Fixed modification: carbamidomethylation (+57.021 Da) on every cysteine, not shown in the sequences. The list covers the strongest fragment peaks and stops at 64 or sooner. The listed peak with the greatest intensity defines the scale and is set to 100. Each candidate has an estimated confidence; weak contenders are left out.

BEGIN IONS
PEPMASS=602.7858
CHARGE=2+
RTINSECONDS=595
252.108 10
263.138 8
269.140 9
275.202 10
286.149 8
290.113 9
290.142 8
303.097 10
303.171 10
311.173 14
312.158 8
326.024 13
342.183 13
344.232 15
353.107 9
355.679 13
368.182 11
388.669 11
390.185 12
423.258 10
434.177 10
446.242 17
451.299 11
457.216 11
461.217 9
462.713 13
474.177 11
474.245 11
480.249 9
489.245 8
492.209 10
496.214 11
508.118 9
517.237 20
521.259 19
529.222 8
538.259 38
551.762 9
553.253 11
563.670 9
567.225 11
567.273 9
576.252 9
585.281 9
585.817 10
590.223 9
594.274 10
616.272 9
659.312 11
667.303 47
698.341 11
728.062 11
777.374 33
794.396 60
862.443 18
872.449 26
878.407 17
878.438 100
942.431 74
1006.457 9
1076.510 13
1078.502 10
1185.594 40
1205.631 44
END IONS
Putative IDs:
1. YVM(ox)KEEFSR: fairly confident
Monoisotopic mass: 1203.5594 Da; Order not shown by the fragments: M3-K4, E6-R9
Fragment assignments: 263.14 -> b2; 462.71 -> y7-H2O²⁺; 521.26 -> y8²⁺; 538.26 -> b4; 594.27 -> p-NH3²⁺; 667.30 -> b5; 777.37 -> y6-H2O; 878.44 -> y7-CH4SO; 942.43 -> y7

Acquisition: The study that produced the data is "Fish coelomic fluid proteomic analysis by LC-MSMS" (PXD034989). Digested with trypsin. Spectra from timsTOF Pro.